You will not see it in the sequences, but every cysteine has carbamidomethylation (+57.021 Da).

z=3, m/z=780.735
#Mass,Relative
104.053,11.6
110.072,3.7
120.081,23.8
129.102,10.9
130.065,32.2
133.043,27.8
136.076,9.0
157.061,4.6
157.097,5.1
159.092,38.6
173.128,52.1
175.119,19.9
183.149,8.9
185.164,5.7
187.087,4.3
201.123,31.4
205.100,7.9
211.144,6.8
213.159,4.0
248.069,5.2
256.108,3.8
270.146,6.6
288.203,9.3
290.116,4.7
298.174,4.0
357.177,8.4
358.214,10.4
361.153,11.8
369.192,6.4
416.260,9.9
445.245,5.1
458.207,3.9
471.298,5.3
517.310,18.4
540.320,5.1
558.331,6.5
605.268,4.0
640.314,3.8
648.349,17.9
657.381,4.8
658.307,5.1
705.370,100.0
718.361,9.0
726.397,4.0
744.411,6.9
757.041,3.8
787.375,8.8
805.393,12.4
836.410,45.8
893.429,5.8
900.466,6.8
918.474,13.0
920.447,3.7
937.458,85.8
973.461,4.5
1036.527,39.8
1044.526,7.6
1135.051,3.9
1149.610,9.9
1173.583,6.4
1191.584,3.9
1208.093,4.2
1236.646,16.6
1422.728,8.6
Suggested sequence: SLCSPIFLWSLVTMGMTQLR - 99%
Calculated monoisotopic mass: 2339.1840 Da
Bonds covered: 15 of 19
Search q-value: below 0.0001
Observed mass: 2339.183 Da
Order not fixed by the main ion series: S1-L2, S4-F7
Peak annotations: y1+ +R (175.119), y2+ +L (288.203), y3+ +Q (416.260), y4+ +T (517.310), y5+ +M (648.349), y6+ +G (705.370), y7+ +M (836.410), y8+ +T (937.458), y9+ +V (1036.527), y10+ +L (1149.610), y11+ +S (1236.646), y12+ +W (1422.728), b2+ +SL (201.123), b3+ +C (361.153), b7+ (805.393), b8+ +L (918.474), b10+ +WS (1191.584), b6-H2O+ (640.314), b7-H2O+ (787.375), b8-H2O+ (900.466), b10-H2O+ (1173.583), a2+ (173.128), internal PI-CO (183.149), internal LV-CO (185.164), internal PI (211.144), internal LV (213.159), internal CS (248.069), internal TMG (290.116), internal SPI (298.174), internal PIF (358.214), internal SPIF (445.245), internal LCSP (458.207), internal PIFL (471.298), internal PIFLWS (744.411), immonium M (104.053), immonium F (120.081), immonium C(cam) (133.043), immonium W (159.092)

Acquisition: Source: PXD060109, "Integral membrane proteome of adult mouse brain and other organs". Organism: Mus musculus. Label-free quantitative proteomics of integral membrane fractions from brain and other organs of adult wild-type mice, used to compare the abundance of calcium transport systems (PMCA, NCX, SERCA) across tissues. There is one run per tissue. Sample conditions: genotype: wild type; material: lung; extract: integral membrane fraction (carbonate-extracted); time: adult. Digested with trypsin.